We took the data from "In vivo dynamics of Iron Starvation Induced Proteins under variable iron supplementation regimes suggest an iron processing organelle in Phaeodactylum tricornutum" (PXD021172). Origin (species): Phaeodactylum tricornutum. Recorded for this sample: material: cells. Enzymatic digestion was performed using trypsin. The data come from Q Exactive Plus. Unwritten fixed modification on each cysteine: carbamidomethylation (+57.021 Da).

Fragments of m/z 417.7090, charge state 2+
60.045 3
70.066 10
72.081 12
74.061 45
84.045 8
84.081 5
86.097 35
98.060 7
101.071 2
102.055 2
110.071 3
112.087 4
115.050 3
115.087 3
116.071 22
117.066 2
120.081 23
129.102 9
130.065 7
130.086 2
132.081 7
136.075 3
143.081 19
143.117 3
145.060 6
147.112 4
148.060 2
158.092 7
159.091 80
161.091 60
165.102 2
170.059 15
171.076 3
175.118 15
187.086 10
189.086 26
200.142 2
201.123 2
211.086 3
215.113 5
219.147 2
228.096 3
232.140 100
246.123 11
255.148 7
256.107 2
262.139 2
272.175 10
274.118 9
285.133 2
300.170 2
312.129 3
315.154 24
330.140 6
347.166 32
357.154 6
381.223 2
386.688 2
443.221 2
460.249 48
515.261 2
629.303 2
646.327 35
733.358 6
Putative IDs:
* TSWLDGR | 0.99
Mods: none | Formula: C36H55N11O12 | Share of listed intensity explained: 72% | Bond coverage: 6 of 6 | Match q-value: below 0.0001 | Species: Phaeodactylum tricornutum | Order not fixed by the main ion series: none
Peak annotations: 175.12 (y1); 232.14 (y2); 347.17 (y3); 460.25 (y4); 646.33 (y5); 733.36 (y6); 189.09 (b2); 158.09 (y1-NH3); 215.11 (y2-NH3); 330.14 (y3-NH3); 443.22 (y4-NH3); 629.30 (y5-NH3); 315.15 (y5-NH3(2+)); 171.08 (b2-H2O); 357.15 (b3-H2O); 74.06 (a1); 161.09 (a2); 246.12 (int(SW-CO)); 256.11 (int(SW-H2O)); 272.18 (int(WL-CO)); 274.12 (int(SW)); 300.17 (int(WL)); 60.05 (S immonium); 86.10 (L/I immonium); 112.09 (R-NH3 immonium); 159.09 (W immonium)